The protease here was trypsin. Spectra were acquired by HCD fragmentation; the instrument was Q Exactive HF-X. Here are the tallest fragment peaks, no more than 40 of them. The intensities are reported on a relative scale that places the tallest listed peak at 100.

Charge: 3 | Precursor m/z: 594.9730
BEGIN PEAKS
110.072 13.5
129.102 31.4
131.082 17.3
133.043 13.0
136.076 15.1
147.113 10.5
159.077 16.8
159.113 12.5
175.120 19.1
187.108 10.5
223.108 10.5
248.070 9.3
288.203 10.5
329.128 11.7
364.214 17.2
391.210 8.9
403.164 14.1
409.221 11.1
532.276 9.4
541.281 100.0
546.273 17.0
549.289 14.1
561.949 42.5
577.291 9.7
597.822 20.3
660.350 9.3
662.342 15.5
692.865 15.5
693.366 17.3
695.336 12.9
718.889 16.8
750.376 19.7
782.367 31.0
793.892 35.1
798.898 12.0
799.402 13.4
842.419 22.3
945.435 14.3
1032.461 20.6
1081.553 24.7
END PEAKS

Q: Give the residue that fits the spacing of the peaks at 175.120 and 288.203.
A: A gap of 113.083 fits leucine or isoleucine (L/I), residue mass 113.084.

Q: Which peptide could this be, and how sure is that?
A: VPSDSSLGTPDGRPELR (99%)

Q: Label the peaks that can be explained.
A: 175.120 y(1), 288.203 y(2), 364.214 y(6)(2+), 549.289 y(10)(2+), 561.949 y(16)(3+), 692.865 y(13)(2+), 693.366 y(13)(2+) M+1, 750.376 y(14)(2+), 793.892 y(15)(2+), 842.419 y(16)(2+)
Likely interfering peptide: SASYSYLEDR (2+, m/z 595.77): 159.077 b(2), 532.276 y(4), 695.336 y(5), 782.367 y(6), 945.435 y(7), 1032.461 y(8)